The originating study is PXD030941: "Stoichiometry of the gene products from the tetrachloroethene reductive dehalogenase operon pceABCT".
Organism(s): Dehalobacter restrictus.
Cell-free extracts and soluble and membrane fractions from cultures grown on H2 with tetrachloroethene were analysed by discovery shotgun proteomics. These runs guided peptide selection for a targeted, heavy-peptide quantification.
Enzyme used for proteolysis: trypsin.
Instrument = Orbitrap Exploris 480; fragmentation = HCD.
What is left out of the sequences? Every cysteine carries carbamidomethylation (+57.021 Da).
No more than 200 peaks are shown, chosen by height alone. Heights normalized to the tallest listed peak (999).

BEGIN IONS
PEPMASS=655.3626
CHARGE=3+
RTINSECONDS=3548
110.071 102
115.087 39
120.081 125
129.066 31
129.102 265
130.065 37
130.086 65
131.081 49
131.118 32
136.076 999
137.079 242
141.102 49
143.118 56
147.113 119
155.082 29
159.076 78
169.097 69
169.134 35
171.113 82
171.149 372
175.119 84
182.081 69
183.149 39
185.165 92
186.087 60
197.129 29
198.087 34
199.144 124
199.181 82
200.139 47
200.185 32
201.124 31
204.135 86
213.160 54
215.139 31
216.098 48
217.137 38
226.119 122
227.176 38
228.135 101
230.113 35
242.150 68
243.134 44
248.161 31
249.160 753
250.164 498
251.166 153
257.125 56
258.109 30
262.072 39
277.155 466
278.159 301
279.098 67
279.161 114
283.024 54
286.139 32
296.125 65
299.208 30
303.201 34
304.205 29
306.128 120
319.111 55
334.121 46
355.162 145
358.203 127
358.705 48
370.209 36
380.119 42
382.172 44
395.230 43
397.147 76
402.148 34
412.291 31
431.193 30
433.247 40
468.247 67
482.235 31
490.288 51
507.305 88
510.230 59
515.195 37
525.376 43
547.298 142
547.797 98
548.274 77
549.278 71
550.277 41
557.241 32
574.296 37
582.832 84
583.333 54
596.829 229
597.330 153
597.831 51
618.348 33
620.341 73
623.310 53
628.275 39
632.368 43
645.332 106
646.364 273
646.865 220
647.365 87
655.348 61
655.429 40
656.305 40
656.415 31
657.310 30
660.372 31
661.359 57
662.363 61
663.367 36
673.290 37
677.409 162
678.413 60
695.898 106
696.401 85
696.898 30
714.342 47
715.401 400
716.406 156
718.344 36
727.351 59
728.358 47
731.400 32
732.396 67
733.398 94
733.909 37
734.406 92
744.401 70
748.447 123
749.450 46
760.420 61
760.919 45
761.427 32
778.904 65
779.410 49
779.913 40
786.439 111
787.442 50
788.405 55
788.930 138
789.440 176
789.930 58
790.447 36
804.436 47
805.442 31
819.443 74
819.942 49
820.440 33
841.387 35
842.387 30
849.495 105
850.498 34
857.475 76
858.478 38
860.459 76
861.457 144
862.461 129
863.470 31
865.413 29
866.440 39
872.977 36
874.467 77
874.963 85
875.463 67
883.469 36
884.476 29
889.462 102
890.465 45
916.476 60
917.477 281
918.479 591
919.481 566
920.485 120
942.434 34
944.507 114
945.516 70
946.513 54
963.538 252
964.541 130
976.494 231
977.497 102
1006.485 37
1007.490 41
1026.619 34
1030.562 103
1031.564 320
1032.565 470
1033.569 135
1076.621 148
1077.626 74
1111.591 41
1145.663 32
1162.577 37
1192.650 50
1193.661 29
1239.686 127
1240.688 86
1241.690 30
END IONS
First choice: VVQGNGGLYINTAGLGFRK (confidence 99%)
Mods: none; Formula: C88H142N26O25; Calculated mass: 1963.0639 Da; Explained intensity: 24%; Bond coverage: 11 of 18; Source protein: Hydrogenase expression/formation protein HypE (hypE, A0A857DH70); Residues: 128-146; Taxon: Dehalobacter restrictus; Order not shown by the fragments: G4-N5, G6-L8, G14-L15, G16-R18
Annotation: 136.076 is imm Y; 171.149 is a2; 129.102 is y1-H2O; 963.538 is y9; 137.079 is imm Y isotope; 677.409 is y6; 1076.621 is y10; 964.541 is y9 isotope; 1239.686 is y11; 120.081 is imm F; 199.144 is b2; 748.447 is y7; 147.113 is y1; 849.495 is y8; 228.135 is internal-GGL; 507.305 is y4; 1240.688 is y11 isotope; 874.963 is y17-H2O^2 isotope; 874.467 is y17-H2O^2; 1077.626 is y10 isotope; 819.443 is y16^2; 620.341 is y11^2; 242.150 is internal-AGL; 875.463 is y17-H2O^2 2nd isotope; 130.086 is y1-NH3; 678.413 is y6 isotope; 819.942 is y16^2 isotope; 749.450 is y7 isotope; 733.909 is y14^2; 883.469 is y17^2; 230.113 is internal-TAG; 850.498 is y8 isotope; 820.440 is y16^2 2nd isotope; 1241.690 is y11 2nd isotope; 299.208 is a3